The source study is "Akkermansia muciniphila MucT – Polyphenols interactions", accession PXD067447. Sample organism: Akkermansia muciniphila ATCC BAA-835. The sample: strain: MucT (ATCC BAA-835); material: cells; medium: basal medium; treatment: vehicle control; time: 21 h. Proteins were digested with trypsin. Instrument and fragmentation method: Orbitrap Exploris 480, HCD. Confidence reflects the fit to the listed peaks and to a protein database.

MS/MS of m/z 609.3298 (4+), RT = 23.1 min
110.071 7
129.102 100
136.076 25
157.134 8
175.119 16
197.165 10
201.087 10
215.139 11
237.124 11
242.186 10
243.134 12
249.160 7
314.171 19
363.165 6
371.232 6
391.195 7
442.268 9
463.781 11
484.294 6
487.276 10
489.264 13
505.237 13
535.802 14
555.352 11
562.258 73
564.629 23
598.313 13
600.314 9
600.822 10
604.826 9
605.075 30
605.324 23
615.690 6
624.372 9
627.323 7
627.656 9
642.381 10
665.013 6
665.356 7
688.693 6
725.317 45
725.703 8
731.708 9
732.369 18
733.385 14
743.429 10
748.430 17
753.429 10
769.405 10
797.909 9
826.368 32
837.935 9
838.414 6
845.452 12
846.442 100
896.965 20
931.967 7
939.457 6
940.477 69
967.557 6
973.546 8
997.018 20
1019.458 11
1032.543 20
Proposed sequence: KLEALSTPELREKITYGNSER
Estimated probability: 0.99
Alternatives: none
PTMs: none
Molecular formula: C105H176N30O36
Error: +1.5 ppm
Protein: Carbamoyl phosphate synthase large chain (carB, B2UPH5)
Protein positions: 411-431
Organism: Akkermansia muciniphila
Order taken from the database: L10-K13, S19-E20
Peak identities:
| m/z | ion |
|---|---|
| 136.08 | immonium Y |
| 175.12 | y1 |
| 201.09 | EA internal |
| 215.14 | IT internal |
| 242.19 | b2 |
| 243.13 | LE internal |
| 314.17 | LEA internal |
| 363.17 | y6²⁺ |
| 371.23 | b3 |
| 391.20 | y3 |
| 442.27 | b4 |
| 489.26 | y12³⁺ |
| 505.24 | y4 |
| 555.35 | b5 |
| 562.26 | y5 |
| 564.63 | y14³⁺ |
| 598.31 | y15³⁺ |
| 604.83 | parent-H2O⁴⁺ |
| 605.08 | parent-NH3⁴⁺ |
| 605.32 | parent-NH3⁴⁺ M+1 |
| 624.37 | b6-H2O |
| 627.32 | y16³⁺ |
| 627.66 | y16³⁺ M+1 |
| 642.38 | b6 |
| 665.01 | y17³⁺ |
| 688.69 | y18³⁺ |
| 725.32 | y6 |
| 731.71 | y19³⁺ |
| 733.39 | y12²⁺ |
| 743.43 | b7 |
| 748.43 | b13²⁺ |
| 753.43 | PELREK internal |
| 769.41 | y20³⁺ |
| 797.91 | y13²⁺ |
| 826.37 | y7 |
| 837.94 | y14-NH3²⁺ |
| 846.44 | y14²⁺ |
| 896.97 | y15²⁺ |
| 931.97 | y16-NH3²⁺ |
| 939.46 | y8 |
| 940.48 | y16²⁺ |
| 997.02 | y17²⁺ |
| 1032.54 | y18²⁺ |